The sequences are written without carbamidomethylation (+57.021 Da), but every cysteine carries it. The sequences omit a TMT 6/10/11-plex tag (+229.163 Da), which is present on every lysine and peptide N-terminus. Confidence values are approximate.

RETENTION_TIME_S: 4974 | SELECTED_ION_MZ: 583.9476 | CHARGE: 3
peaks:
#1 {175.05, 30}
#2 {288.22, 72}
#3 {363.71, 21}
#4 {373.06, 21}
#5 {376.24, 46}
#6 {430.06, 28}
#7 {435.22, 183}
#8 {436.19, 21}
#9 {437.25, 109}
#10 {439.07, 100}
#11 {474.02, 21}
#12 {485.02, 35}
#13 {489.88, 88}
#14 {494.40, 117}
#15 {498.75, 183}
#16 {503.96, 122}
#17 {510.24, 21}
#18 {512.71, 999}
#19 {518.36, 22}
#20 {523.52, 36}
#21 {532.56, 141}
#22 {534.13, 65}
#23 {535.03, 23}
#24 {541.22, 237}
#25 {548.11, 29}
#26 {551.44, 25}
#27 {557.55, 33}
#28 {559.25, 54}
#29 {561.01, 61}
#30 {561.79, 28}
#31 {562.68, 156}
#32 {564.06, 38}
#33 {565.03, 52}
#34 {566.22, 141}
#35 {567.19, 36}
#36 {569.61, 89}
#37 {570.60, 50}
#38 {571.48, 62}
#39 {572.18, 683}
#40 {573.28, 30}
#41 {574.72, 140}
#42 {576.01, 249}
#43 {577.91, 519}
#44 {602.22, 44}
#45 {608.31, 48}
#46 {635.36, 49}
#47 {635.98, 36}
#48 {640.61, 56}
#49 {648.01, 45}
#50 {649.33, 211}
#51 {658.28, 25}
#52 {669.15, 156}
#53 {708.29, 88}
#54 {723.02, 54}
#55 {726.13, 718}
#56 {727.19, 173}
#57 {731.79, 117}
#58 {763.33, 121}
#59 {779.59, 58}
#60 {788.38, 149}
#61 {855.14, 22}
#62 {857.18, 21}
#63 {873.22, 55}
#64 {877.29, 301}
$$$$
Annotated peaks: {"y1 +R": 175.05, "y2 +L": 288.22, "y3 +F": 435.22, "y5 +SF": 669.15, "y6 +G": 726.13, "y6++": 363.71, "y7++ +F": 437.25, "y8++ +N": 494.40, "b5": 763.33, "b6 +N": 877.29, "b6++": 439.07, "b7++ +F": 512.71, "b8++ +G": 541.22, "b10++ +SF": 658.28, "b11++ +F": 731.79, "b12++ +L": 788.38, "y6-H2O": 708.29, "b10-H2O++": 649.33, "parent-H2O+++": 577.91, "y3 isotope": 436.19, "y6 isotope": 727.19}
Rank 1: DESSDNFGSFFLR, probability 99%
Chemical formula: C75[13C]4H113N18[15N]O26 | Theoretical neutral mass: 1748.8209 Da | Error: +0.1 ppm | Matched intensity: 58% | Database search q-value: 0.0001 | Stretches of unproven order: D1-D5, S9-F10

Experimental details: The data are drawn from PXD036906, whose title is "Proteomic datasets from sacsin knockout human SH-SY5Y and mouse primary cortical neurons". This sample is of Mus musculus origin. Enzyme: trypsin. The fragmentation method was CID. Fragment tolerance: 0.5 m/z.